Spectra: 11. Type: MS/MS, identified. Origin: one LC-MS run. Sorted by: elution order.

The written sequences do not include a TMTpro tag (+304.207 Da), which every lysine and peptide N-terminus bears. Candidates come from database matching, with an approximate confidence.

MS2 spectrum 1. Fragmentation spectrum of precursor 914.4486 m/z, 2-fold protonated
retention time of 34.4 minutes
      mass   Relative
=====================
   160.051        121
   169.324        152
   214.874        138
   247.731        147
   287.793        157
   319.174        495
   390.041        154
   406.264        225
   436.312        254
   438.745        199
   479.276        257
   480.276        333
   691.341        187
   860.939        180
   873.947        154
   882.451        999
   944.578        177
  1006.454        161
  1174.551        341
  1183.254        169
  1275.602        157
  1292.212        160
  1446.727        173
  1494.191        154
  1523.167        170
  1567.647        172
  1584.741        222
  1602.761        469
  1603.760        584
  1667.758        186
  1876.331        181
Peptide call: TM(ox)TPAGGSGGGLSDSGR
P(correct): 90%
Also possible: none
Intensity explained: 34%
From protein: Leucine zipper putative tumor suppressor 3 (Lzts3, A2AHG0)
Residues: 235-251
Precursor neutral mass: 1826.883 Da
Order not shown by the fragments: P4-A5, G6-G10, G11-D14, S15-R17
Marked peaks: y3 = 319.174 | y7 = 691.341 | y12 = 1006.454 | y14 = 1174.551 | y15 = 1275.602 | b1 = 406.264 | parent-CH4SO++ = 882.451

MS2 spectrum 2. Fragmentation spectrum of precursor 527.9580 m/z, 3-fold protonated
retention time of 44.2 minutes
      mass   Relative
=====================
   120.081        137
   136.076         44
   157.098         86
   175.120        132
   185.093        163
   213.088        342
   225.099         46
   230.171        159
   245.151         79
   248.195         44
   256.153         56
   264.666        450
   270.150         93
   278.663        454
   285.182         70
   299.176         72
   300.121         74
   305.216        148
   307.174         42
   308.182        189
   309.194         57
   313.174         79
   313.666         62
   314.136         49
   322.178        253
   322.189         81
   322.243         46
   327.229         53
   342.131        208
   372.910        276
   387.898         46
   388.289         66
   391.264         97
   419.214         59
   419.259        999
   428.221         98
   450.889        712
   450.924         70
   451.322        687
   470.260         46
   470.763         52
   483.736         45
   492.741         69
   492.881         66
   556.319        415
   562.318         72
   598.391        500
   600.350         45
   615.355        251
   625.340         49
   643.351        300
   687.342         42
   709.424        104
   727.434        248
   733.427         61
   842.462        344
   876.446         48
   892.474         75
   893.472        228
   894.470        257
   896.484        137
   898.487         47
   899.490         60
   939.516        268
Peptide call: NHSPDEFK
P(correct): 99%
Also possible: none
Intensity explained: 63%
From protein: Enoyl-[acyl-carrier-protein] reductase, mitochondrial (Mecr, Q9DCS3)
Residues: 318-325
Precursor neutral mass: 1580.852 Da
Order not shown by the fragments: none
Marked peaks: y1 = 451.322 | y2 = 598.391 | y3 = 727.434 | y4 = 842.462 | y5 = 939.516 | y5++ = 470.260 | b1 = 419.259 | b2 = 556.319 | b2++ = 278.663 | b3 = 643.351 | b3++ = 322.178 | b5++ = 428.221 | b6++ = 492.741 | y3-H2O = 709.424 | b2-NH3++ = 270.150 | b3-H2O = 625.340 | b3-H2O++ = 313.174 | b3-NH3++ = 313.666 | b5-H2O++ = 419.214 | b6-H2O++ = 483.736 | a1 = 391.264 | a3 = 615.355 | SP-CO internal = 157.098 | SP internal = 185.093 | PD internal = 213.088 | HS internal = 225.099 | SPD internal = 300.121 | PDE internal = 342.131 | imm F = 120.081 | intact tag = 305.216 | y5++ isotope = 470.763

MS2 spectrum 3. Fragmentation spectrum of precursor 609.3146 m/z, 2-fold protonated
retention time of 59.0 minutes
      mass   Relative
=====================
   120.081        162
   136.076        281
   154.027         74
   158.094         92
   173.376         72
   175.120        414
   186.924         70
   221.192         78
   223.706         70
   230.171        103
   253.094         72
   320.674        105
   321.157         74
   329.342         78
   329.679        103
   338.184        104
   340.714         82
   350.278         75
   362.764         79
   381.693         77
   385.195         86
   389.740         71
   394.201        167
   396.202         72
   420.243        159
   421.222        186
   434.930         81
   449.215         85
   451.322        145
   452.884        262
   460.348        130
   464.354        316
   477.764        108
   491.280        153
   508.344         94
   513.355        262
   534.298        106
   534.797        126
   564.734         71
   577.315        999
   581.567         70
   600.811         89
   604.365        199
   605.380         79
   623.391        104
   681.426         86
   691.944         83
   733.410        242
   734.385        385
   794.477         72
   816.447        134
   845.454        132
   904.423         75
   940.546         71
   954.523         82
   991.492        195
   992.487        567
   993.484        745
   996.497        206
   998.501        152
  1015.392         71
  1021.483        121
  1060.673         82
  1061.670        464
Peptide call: DALEM(ox)YR
P(correct): 98%
Also possible: none
Intensity explained: 33%
From protein: Diacylglycerol kinase iota (Dgki, D3YWQ0)
Residues: 411-417
Precursor neutral mass: 1216.615 Da
Order not shown by the fragments: none
Marked peaks: y1 = 175.120 | y2 = 338.184 | b1 = 420.243 | b2 = 491.280 | b3 = 604.365 | b4 = 733.410 | y1-NH3 = 158.094 | y2-NH3 = 321.157 | y3-CH4SO = 421.222 | y6-CH4SO = 734.385 | b5-CH4SO = 816.447 | parent-CH4SO++ = 577.315 | imm Y = 136.076

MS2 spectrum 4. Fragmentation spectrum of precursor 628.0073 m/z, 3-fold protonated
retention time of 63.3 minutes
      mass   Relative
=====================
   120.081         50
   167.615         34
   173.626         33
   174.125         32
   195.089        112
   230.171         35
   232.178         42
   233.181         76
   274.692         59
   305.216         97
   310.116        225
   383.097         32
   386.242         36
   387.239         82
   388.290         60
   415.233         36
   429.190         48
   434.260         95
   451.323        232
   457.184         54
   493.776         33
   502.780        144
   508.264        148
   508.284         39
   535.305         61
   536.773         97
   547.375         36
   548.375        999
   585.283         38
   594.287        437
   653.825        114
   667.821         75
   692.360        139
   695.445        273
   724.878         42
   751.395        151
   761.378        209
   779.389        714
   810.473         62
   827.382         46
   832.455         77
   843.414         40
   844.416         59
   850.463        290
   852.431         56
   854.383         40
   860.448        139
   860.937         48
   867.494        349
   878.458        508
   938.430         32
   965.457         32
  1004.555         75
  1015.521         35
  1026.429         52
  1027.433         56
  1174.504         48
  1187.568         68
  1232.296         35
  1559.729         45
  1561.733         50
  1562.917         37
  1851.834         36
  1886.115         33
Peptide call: EGSGGSVHGDFPK
P(correct): 99%
Also possible: none
Intensity explained: 79%
From protein: Sorbin and SH3 domain-containing protein 1 (Sorbs1, Q62417)
Residues: 789-801
Precursor neutral mass: 1881.000 Da
Order not shown by the fragments: G2-G5
Marked peaks: y1 = 451.323 | y2 = 548.375 | y2++ = 274.692 | y3 = 695.445 | y4 = 810.473 | y5 = 867.494 | y6 = 1004.555 | y6++ = 502.780 | y12++ = 724.878 | b1 = 434.260 | b5 = 692.360 | b6 = 779.389 | b7 = 878.458 | b8 = 1015.521 | b8++ = 508.264 | b9++ = 536.773 | b10 = 1187.568 | b10++ = 594.287 | b11++ = 667.821 | y5-NH3 = 850.463 | y6-H2O++ = 493.776 | b6-H2O = 761.378 | b7-H2O = 860.448 | b10-H2O++ = 585.283 | a6 = 751.395 | HG internal = 195.089 | HGD internal = 310.116 | HGDF internal = 457.184 | imm F = 120.081 | intact tag = 305.216

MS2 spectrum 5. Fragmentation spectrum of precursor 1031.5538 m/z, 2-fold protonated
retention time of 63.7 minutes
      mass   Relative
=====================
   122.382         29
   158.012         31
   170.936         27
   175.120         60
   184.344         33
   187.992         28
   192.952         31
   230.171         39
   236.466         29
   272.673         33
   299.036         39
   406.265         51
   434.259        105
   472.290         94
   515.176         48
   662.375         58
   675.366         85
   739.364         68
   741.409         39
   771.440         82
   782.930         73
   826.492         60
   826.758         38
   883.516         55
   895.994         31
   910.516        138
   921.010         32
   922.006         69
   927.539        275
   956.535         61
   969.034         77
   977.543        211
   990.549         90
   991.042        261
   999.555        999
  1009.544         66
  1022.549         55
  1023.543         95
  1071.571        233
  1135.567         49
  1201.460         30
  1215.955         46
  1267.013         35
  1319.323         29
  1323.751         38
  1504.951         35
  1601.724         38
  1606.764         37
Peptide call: EM(ox)GTPLADTPTRPVTR
P(correct): 90%
Also possible: none
Intensity explained: 58%
From protein: Dihydropyrimidinase-related protein 5 (Dpysl5, Q9EQF6)
Residues: 506-521
Precursor neutral mass: 2061.093 Da
Order not shown by the fragments: G3-T4, P5-D8, P10-R12, P13-T15
Marked peaks: y1 = 175.120 | y4 = 472.290 | y7 = 826.492 | y8 = 927.539 | y12 = 1323.751 | y12++ = 662.375 | y14++ = 741.409 | b1 = 434.259 | b4 = 739.364 | b8 = 1135.567 | y8-NH3 = 910.516 | b4-CH4SO = 675.366 | b7-CH4SO = 956.535 | b8-CH4SO = 1071.571 | a1 = 406.265 | parent-CH4SO++ = 999.555 | parent-H2O++ = 1022.549

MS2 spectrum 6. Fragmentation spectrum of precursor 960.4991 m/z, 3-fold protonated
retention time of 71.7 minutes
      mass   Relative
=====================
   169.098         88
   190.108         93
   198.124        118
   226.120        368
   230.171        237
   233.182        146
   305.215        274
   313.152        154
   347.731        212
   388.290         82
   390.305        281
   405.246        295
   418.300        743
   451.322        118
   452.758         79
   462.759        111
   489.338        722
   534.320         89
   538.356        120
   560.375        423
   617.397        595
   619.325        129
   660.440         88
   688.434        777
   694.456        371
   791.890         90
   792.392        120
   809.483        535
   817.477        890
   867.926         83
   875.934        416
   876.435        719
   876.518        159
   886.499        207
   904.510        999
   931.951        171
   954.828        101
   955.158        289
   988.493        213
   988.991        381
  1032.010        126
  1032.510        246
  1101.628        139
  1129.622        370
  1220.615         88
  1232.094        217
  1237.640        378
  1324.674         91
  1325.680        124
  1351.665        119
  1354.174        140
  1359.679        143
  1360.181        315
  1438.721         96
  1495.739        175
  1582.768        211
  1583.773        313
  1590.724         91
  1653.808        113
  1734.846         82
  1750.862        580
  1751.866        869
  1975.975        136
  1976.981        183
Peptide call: LAAGAESPQPASGNSPSEDDRSK
P(correct): 99%
Also possible: none
Intensity explained: 88%
From protein: Protein kinase C epsilon type (Prkce, P16054)
Residues: 323-345
Precursor neutral mass: 2878.475 Da
Order not shown by the fragments: P8-Q9, P16-E18
Marked peaks: y1 = 451.322 | y2 = 538.356 | y3 = 694.456 | y3++ = 347.731 | y4 = 809.483 | y4++ = 405.246 | y5++ = 462.759 | y8 = 1237.640 | y8++ = 619.325 | y9 = 1324.674 | y10 = 1438.721 | y11 = 1495.739 | y12 = 1582.768 | y12++ = 791.890 | y13 = 1653.808 | y14 = 1750.862 | y14++ = 875.934 | y16 = 1975.975 | y16++ = 988.493 | y17++ = 1032.010 | b1 = 418.300 | b2 = 489.338 | b3 = 560.375 | b4 = 617.397 | b5 = 688.434 | b6 = 817.477 | b7 = 904.510 | b9 = 1129.622 | y8-NH3 = 1220.615 | b7-H2O = 886.499 | a1 = 390.305 | a5 = 660.440 | a7 = 876.518 | a9 = 1101.628 | parent-NH3+++ = 954.828 | PA internal = 169.098 | PQ-CO internal = 198.124 | PQ internal = 226.120 | SPQ internal = 313.152 | intact tag = 305.215 | y12++ isotope = 792.392 | y14++ isotope = 876.435 | parent-NH3+++ isotope = 955.158 | y16++ isotope = 988.991 | y17++ isotope = 1032.510 | y9 isotope = 1325.680 | y12 isotope = 1583.773 | y14 isotope = 1751.866 | y16 isotope = 1976.981

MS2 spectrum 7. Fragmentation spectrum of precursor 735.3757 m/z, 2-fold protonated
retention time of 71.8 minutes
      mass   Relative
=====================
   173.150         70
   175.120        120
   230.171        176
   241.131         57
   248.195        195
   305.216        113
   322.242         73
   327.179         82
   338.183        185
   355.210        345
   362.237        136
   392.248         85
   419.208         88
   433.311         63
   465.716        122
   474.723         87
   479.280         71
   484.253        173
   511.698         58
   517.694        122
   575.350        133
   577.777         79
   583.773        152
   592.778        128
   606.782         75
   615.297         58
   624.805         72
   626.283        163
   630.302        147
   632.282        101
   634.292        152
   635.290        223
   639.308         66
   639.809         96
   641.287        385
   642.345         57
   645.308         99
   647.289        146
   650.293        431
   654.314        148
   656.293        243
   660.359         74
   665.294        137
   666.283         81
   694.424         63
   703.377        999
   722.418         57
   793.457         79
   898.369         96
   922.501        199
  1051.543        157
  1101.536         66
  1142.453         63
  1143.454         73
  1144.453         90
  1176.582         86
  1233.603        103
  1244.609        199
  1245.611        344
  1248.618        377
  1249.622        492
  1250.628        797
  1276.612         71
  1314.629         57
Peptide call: GVNFAEEPM(ox)R
P(correct): 90%
Also possible: none
Intensity explained: 26%
From protein: cAMP-dependent protein kinase type II-beta regulatory subunit (Prkar2b, P31324)
Residues: 73-82
Precursor neutral mass: 1468.737 Da
Order not shown by the fragments: V2-N3, P8-M9
Marked peaks: y1 = 175.120 | y3 = 419.208 | b1 = 362.237 | b3 = 575.350 | b4 = 722.418 | b5 = 793.457 | b6 = 922.501 | b7 = 1051.543 | y3-CH4SO = 355.210 | y4-CH4SO = 484.253 | a2 = 433.311 | a4 = 694.424 | parent-CH4SO++ = 703.377 | intact tag = 305.216

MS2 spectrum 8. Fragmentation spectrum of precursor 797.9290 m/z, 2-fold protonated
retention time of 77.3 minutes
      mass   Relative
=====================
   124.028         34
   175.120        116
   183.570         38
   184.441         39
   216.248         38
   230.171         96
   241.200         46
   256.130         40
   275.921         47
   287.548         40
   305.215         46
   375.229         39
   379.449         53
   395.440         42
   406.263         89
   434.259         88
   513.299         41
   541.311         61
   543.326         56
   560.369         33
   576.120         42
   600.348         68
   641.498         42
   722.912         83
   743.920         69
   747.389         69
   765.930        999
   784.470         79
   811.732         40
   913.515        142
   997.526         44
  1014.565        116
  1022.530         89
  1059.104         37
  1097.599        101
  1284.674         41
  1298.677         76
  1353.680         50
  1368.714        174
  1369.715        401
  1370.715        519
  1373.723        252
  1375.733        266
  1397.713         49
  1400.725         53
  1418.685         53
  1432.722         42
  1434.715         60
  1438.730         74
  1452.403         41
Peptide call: EM(ox)TEALGPGTIR
P(correct): 99%
Also possible: none
Intensity explained: 38%
From protein: Major vault protein (Mvp, Q9EQK5)
Residues: 797-808
Precursor neutral mass: 1593.843 Da
Order not shown by the fragments: A5-L6, P8-I11
Marked peaks: y1 = 175.120 | y5 = 543.326 | y6 = 600.348 | y8 = 784.470 | y9 = 913.515 | y10 = 1014.565 | b1 = 434.259 | y10-NH3 = 997.526 | y11-CH4SO = 1097.599 | b4-CH4SO = 747.389 | a1 = 406.263 | parent-CH4SO++ = 765.930 | intact tag = 305.215

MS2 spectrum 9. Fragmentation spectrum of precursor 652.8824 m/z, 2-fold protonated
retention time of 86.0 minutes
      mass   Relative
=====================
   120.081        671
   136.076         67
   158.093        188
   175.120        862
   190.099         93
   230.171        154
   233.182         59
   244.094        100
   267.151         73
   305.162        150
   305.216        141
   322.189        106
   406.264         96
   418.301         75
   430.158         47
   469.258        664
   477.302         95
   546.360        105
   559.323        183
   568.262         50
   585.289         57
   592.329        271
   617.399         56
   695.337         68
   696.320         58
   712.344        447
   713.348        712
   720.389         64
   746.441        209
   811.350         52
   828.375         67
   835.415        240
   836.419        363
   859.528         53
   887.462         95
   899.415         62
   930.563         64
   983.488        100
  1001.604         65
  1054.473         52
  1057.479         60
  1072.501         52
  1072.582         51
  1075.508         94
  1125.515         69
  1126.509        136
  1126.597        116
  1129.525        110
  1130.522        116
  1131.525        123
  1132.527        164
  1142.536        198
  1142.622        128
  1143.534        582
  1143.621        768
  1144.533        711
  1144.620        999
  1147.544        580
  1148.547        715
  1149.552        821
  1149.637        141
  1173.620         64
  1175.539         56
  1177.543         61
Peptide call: LQAELAAER
P(correct): 90%
Also possible: none
Intensity explained: 15%
From protein: Leucine zipper putative tumor suppressor 3 (Lzts3, A2AHG0)
Residues: 607-615
Precursor neutral mass: 1303.750 Da
Order not shown by the fragments: none
Marked peaks: y1 = 175.120 | y5 = 559.323 | y8 = 887.462 | b1 = 418.301 | b2 = 546.360 | b3 = 617.399 | b4 = 746.441 | b5 = 859.528 | b6 = 930.563 | b7 = 1001.604 | y1-NH3 = 158.093 | intact tag = 305.216
Another precursor seems to contribute: TADQDFFR/2 at m/z 652.34, with y2 = 322.189 | y3 = 469.258 | b2 = 477.302 | b3 = 592.329 | y5 = 712.344 | b4 = 720.389 | b5 = 835.415

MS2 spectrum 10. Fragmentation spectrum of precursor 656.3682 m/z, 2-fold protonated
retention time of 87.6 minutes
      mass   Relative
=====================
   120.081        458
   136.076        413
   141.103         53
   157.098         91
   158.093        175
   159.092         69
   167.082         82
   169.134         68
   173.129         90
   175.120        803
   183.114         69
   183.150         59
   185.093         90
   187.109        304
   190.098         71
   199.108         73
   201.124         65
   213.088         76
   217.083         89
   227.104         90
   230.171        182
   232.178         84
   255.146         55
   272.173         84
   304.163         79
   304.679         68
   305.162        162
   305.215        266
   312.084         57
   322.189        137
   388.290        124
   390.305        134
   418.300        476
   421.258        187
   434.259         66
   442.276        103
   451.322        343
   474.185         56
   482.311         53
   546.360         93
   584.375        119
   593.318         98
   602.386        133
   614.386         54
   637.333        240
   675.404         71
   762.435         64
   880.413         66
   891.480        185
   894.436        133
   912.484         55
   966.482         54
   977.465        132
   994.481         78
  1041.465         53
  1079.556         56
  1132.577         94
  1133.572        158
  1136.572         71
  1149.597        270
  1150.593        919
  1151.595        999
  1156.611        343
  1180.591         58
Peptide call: IQESEVFR
P(correct): 99%
Also possible: none
Intensity explained: 34%
From protein: Synaptojanin-1 (Synj1, Q8CHC4)
Residues: 90-97
Precursor neutral mass: 1310.722 Da
Order not shown by the fragments: none
Marked peaks: y1 = 175.120 | y2 = 322.189 | y3 = 421.258 | y5 = 637.333 | y7 = 894.436 | b1 = 418.300 | b2 = 546.360 | b3 = 675.404 | b4 = 762.435 | b5 = 891.480 | y1-NH3 = 158.093 | y2-NH3 = 305.162 | a1 = 390.305 | QESE internal = 474.185 | imm F = 120.081 | intact tag = 305.215

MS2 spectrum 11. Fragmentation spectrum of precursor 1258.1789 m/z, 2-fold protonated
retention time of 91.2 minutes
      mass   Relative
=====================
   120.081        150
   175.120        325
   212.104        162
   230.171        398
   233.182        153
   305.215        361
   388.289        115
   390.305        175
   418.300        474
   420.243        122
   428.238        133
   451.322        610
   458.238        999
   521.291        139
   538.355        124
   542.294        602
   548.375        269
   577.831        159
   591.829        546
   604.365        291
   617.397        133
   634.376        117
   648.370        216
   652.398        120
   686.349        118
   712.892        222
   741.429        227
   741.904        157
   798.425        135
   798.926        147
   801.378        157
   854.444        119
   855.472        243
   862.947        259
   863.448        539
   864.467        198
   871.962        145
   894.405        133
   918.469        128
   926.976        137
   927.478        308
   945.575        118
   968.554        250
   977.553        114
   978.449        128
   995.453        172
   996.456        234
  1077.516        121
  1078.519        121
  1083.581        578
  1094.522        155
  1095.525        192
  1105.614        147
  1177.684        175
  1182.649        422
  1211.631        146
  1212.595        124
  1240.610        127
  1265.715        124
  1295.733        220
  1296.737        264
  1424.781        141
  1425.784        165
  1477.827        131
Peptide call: LAQQTVATGVVNIDEVDPEGR
P(correct): 90%
Also possible: none
Intensity explained: 19%
From protein: Lamin-B2 (Lmnb2, P21619)
Residues: 440-460
Precursor neutral mass: 2514.343 Da
Order not shown by the fragments: A2-Q3, Q4-V6, A7-D14, E15-D17, P18-G20
Marked peaks: y1 = 175.120 | y4 = 458.238 | y7 = 801.378 | b1 = 418.300 | b3 = 617.397 | b6 = 945.575 | a1 = 390.305 | intact tag = 305.215

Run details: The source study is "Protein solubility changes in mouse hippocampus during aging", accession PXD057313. Sample: Mus musculus. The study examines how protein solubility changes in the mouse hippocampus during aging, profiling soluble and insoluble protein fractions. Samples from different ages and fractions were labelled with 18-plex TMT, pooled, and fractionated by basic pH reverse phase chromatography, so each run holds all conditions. Enzymatic digestion was performed using trypsin. Instrument: Orbitrap Exploris 480; fragmentation: HCD.